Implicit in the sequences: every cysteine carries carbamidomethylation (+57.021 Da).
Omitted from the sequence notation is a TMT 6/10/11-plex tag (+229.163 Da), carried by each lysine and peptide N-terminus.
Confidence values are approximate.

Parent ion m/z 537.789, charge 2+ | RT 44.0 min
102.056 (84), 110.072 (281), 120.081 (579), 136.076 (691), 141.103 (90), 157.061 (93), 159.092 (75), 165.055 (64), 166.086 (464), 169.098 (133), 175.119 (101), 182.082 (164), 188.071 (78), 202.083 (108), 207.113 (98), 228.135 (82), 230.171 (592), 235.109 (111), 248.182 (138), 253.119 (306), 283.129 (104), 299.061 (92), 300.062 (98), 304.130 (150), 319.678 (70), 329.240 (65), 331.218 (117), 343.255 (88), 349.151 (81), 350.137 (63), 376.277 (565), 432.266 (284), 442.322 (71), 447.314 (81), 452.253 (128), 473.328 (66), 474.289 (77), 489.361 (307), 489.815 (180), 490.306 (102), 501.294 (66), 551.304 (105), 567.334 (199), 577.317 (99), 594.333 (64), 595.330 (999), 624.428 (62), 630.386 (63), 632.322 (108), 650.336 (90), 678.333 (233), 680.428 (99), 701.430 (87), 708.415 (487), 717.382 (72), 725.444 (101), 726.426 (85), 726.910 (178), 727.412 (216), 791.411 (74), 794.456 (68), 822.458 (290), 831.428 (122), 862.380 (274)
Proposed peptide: TTYLNSF - 99%
Modified residues: only the fixed ones; Calculated mass: 1073.5596 Da; Cleavages seen: 6 of 6; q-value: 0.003; From protein: Collagen alpha-2(VI) chain (Col6a2, A6JKC0); Measured neutral mass: 1073.563 Da; Residues whose order the peaks leave open: none
Marked peaks: 120.081 immonium F, 136.076 immonium Y, 166.086 y1+, 202.083 int(NS), 228.135 int(LN), 230.171 cleaved tag, 235.109 y2-H2O+, 253.119 y2+, 331.218 b1+, 349.151 y3-H2O+, 350.137 y3-NH3+, 432.266 b2+, 567.334 a3+, 577.317 b3-H2O+, 595.330 b3+, 708.415 b4+, 822.458 b5+

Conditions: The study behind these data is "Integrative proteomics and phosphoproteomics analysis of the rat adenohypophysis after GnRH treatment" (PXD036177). Species: Rattus norvegicus. The sample: material: adenohypophysis; multiplexed conditions: negative control and GnRH (gonadorelin) treated. Digestion protease: trypsin. Run on Q Exactive HF, fragmented with HCD.